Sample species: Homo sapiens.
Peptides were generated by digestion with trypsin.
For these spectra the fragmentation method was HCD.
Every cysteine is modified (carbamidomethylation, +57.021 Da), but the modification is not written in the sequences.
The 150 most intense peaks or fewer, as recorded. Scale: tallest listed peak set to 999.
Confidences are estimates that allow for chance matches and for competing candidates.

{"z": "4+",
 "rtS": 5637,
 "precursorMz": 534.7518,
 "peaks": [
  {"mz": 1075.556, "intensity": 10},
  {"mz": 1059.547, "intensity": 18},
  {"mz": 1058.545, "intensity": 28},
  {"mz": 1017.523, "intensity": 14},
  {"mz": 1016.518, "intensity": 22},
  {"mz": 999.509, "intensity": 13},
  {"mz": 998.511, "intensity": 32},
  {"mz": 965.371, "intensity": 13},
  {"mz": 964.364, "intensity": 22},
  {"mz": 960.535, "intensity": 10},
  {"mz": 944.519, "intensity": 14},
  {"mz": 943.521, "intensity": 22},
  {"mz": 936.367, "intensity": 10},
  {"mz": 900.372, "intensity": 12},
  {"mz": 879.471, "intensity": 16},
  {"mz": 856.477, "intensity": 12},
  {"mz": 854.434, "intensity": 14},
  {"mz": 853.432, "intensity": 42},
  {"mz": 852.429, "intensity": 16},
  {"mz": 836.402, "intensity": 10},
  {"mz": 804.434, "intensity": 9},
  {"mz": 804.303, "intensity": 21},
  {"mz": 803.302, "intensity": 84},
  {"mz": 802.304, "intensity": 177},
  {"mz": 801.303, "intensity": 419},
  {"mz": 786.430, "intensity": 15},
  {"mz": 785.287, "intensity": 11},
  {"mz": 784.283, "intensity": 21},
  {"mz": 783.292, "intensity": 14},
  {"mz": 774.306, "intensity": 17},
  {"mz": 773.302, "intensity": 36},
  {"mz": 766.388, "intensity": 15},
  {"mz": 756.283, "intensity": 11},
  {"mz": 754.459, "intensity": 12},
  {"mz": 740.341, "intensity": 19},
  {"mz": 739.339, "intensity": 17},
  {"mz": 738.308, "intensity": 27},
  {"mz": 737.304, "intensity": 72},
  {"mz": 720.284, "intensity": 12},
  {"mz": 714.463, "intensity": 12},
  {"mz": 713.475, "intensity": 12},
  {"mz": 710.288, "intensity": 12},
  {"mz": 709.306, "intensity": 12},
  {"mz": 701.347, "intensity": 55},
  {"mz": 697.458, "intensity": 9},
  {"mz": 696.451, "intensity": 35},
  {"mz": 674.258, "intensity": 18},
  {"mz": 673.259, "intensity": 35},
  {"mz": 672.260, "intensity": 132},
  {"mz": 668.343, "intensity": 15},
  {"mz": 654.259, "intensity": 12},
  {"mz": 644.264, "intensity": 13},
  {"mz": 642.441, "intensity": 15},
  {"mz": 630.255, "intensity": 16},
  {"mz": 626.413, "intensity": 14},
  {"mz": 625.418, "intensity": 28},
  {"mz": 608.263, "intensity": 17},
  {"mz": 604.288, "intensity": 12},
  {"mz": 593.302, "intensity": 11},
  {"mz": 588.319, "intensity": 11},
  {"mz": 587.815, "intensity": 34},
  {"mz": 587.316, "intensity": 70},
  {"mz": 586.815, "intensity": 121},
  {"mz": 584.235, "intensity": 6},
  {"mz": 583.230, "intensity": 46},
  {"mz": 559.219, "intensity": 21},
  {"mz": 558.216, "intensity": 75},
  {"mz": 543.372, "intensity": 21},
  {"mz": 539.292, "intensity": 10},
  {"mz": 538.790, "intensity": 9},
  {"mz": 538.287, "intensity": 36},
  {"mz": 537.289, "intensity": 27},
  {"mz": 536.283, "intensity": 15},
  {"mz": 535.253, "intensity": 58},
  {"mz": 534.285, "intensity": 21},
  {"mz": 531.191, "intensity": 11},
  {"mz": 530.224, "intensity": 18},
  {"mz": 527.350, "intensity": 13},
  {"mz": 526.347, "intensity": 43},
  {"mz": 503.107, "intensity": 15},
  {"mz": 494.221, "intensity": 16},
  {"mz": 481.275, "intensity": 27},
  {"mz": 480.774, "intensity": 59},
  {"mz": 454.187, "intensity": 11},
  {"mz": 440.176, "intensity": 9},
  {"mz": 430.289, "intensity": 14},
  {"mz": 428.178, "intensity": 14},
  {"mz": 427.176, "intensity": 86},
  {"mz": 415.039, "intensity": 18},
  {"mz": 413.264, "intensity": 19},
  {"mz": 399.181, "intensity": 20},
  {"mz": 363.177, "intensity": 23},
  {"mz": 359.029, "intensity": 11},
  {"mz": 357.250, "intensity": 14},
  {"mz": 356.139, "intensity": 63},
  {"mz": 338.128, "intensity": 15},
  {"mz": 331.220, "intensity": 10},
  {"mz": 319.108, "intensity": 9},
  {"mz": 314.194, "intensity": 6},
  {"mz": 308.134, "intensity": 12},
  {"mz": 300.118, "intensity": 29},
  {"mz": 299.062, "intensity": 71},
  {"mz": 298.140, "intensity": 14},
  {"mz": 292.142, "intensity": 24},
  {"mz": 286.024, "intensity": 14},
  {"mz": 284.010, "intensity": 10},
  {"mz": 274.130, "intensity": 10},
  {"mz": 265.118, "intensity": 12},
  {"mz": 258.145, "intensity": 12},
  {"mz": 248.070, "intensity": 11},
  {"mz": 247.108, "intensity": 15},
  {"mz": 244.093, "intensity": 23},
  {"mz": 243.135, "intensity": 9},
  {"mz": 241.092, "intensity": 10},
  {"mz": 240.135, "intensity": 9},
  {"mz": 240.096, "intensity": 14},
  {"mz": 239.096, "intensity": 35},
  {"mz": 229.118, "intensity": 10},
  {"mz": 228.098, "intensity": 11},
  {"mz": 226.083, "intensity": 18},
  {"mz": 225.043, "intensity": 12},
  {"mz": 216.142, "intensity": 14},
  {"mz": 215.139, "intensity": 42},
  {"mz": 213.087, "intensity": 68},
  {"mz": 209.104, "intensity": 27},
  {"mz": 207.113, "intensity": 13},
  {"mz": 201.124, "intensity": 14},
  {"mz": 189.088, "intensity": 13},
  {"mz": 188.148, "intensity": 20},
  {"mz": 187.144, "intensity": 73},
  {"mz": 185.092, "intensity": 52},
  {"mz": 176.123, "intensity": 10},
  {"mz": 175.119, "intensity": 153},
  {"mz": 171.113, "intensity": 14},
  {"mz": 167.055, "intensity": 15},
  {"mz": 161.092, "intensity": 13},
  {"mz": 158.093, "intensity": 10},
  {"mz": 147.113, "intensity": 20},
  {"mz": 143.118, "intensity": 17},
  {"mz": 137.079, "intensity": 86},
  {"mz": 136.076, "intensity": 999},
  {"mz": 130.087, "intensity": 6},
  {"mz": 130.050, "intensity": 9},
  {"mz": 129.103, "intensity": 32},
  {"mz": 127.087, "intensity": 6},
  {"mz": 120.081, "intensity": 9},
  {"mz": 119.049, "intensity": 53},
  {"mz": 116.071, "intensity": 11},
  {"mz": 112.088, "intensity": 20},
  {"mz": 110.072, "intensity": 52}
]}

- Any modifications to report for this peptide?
  Yes. Reportable: oxidation on M1.

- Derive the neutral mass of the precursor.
  The neutral mass is 2134.978 Da, from (m/z − 1.00728) × 4.

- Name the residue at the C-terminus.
  Arginine (R)

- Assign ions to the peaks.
  y1 at 175.12 | y2 at 331.22 | y3 at 430.29 | y4 at 543.37 | y5 at 642.44 | y6 at 713.48 | y8 at 960.54 | y8++ at 480.77 | y9++ at 538.29 | y10++ at 586.82 | y11++ at 668.34 | b3 at 356.14 | b4 at 427.18 | b5 at 558.22 | b6 at 672.26 | b7 at 801.30 | b8 at 964.36 | y1-NH3 at 158.09 | y2-NH3 at 314.19 | y3-NH3 at 413.26 | y4-NH3 at 526.35 | y5-NH3 at 625.42 | y6-NH3 at 696.45 | y7-NH3 at 856.48 | y8-NH3 at 943.52 | y9-NH3 at 1058.55 | b3-CH4SO at 292.14 | b3-H2O at 338.13 | b4-CH4SO at 363.18 | b5-CH4SO at 494.22 | b6-CH4SO at 608.26 | b7-CH4SO at 737.30 | b7-H2O at 783.29 | b7-NH3 at 784.28 | b8-CH4SO at 900.37 | a4 at 399.18 | a5 at 530.22 | a6 at 644.26 | a7 at 773.30 | a8 at 936.37 | int AV-CO at 143.12 | int AV at 171.11 | int PD-CO at 185.09 | int AH at 209.10 | int PD at 213.09 | int NE-H2O at 226.08 | int NE at 244.09 | int SC at 248.07 | int PDS at 300.12 | int SCA at 319.11 | int HAMN at 454.19 | int PDSCA at 531.19 | int PDSCAV at 630.26 | imm(H) at 110.07 | imm(R-NH3) at 112.09 | imm(Y) at 136.08 | imm(Y) M+1 at 137.08 | y1 M+1 at 176.12 | b4 M+1 at 428.18 | y8++ M+1 at 481.28 | y4-NH3 M+1 at 527.35 | y9++ M+1 at 538.79 | y9++ M+2 at 539.29 | b5 M+1 at 559.22 | y10++ M+1 at 587.32 | y10++ M+2 at 587.82 | y10++ M+3 at 588.32 | b6 M+1 at 673.26 | b6 M+2 at 674.26 | y6-NH3 M+1 at 697.46 | b7-CH4SO M+1 at 738.31 | a7 M+1 at 774.31 | b7-NH3 M+1 at 785.29 | b7 M+1 at 802.30 | b7 M+2 at 803.30 | b7 M+3 at 804.30 | y8-NH3 M+1 at 944.52 | b8 M+1 at 965.37 | y9-NH3 M+1 at 1059.55

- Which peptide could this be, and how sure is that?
  1) M(ox)AHAMNEYPDSCAVLVRR, 99%

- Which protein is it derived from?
  Methylthioribulose-1-phosphate dehydratase (APIP, Q96GX9), residues 177 to 194.

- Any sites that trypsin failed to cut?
  1 missed, following R17.

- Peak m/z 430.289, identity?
  Ion y3 is the peak at m/z 430.289: the last 3 residues (VRR), charge 1+.

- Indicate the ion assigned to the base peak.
  m/z 136.076 is identified as imm(Y), representing the immonium ion of tyrosine.